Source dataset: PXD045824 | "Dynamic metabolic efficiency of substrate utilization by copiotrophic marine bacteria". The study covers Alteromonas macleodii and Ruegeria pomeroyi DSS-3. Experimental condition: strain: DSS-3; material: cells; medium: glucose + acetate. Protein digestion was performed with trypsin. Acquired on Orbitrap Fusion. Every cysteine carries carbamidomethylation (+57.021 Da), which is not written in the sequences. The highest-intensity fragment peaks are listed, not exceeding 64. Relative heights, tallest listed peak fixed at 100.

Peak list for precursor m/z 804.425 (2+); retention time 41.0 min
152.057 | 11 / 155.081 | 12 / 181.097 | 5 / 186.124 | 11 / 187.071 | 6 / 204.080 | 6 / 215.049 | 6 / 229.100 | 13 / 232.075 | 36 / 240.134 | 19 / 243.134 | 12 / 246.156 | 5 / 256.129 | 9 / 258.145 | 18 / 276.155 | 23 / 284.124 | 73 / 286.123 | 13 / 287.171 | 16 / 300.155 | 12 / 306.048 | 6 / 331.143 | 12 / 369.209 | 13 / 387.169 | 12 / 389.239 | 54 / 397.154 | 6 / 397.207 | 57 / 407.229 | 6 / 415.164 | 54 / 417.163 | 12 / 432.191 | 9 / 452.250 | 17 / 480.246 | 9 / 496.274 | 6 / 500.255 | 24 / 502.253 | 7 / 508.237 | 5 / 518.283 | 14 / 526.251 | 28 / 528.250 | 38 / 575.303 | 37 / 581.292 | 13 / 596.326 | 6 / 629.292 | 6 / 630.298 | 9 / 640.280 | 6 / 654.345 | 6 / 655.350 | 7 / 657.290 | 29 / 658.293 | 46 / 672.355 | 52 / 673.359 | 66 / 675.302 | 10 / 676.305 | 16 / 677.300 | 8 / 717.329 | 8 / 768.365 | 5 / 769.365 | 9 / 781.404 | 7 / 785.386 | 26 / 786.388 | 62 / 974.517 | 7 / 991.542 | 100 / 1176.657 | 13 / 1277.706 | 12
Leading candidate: ACVTGKPLNAGGIHGR
Probability: 90%
Calculated monoisotopic mass: 1606.8362 Da
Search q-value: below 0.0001
Protein match: Glutamate dehydrogenase (SPO1743, Q5LSM4)
Position in protein: 176-191
Observed mass: 1606.835 Da
Peak identities: 596.326 is y6 | 781.404 is y8 +NA | 991.542 is y10 +PL | 496.274 is y10++ | 1176.657 is y12 +GK | 1277.706 is y13 +T | 232.075 is b2 +AC | 331.143 is b3 +V | 432.191 is b4 +T | 974.517 is y10-NH3 | 204.080 is a2